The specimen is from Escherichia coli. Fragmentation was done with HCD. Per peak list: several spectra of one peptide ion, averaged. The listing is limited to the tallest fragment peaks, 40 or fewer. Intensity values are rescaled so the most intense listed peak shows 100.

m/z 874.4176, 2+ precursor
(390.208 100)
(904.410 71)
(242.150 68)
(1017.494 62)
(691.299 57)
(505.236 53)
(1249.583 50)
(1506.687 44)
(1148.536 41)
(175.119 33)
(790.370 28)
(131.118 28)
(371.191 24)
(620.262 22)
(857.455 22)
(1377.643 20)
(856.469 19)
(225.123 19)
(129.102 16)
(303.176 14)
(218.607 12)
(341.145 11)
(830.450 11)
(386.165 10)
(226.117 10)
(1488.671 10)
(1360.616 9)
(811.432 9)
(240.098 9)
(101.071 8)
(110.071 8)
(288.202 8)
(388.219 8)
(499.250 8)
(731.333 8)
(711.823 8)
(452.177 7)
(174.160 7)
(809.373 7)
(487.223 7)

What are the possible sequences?
IQEQTMLNVADN[Deamidated]SGAR (confident)

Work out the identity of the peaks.
imm. Q: 101.071
y(1): 175.119
b(2)-NH3: 225.123
b(2): 242.150
y(3): 303.176
b(3): 371.191
internal-QEQ: 386.165
y(4): 390.208
y(5)-H2O: 487.223
b(4): 499.250
y(5): 505.236
y(6): 620.262
y(7): 691.299
b(6): 731.333
y(8): 790.370
y(9): 904.410
y(10): 1017.494
y(11): 1148.536
y(12): 1249.583
y(13)-NH3: 1360.616
y(13): 1377.643
y(14)-H2O: 1488.671
y(14): 1506.687